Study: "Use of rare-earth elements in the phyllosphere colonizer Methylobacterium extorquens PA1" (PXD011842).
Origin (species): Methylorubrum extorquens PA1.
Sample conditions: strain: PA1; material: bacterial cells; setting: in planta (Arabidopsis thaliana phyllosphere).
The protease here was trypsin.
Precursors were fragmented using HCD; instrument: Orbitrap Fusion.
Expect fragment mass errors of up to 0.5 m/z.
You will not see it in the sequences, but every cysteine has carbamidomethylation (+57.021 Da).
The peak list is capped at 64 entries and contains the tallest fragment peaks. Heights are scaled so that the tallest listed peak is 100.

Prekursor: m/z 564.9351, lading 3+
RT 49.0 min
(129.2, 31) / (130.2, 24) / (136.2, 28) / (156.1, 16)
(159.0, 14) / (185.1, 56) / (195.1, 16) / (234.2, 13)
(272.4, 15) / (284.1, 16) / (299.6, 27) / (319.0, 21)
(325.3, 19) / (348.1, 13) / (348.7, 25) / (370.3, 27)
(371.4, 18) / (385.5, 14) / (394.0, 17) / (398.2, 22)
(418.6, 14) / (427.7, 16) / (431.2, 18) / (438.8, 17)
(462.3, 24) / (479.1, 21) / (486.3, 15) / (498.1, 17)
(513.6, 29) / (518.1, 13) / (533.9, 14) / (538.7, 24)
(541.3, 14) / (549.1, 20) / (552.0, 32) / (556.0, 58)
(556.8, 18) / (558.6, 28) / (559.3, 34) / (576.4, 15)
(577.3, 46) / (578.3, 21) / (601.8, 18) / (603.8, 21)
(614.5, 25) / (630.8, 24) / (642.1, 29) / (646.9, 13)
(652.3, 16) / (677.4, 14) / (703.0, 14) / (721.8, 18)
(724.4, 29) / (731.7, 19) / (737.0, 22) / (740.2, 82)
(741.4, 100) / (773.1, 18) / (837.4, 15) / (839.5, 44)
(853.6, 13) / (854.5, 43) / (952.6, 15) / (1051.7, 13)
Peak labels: 234.2 y2 +SK; 462.3 y4 +DL; 577.3 y5 +D; 740.2 y6 +Y; 839.5 y7 +V; 952.6 y8 +I; 1051.7 y9 +V; 741.4 b7; 854.5 b8 +I; 427.7 b8^2; 129.2 y1-H2O; 136.2 imm. Y; 578.3 y5 M+1
Peptide matches: {"DNGM[+15.9949]HAVIVYDDLSK": "near certain, 99%"}
Calculated monoisotopic mass: 1691.7825 Da
Precursor error: +0.6 ppm
Bonds covered: 7 of 14
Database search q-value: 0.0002
Taxon: Methylorubrum extorquens
Neutral mass: 1691.783 Da
Order not shown by the fragments: D1-A6, D12-L13, S14-K15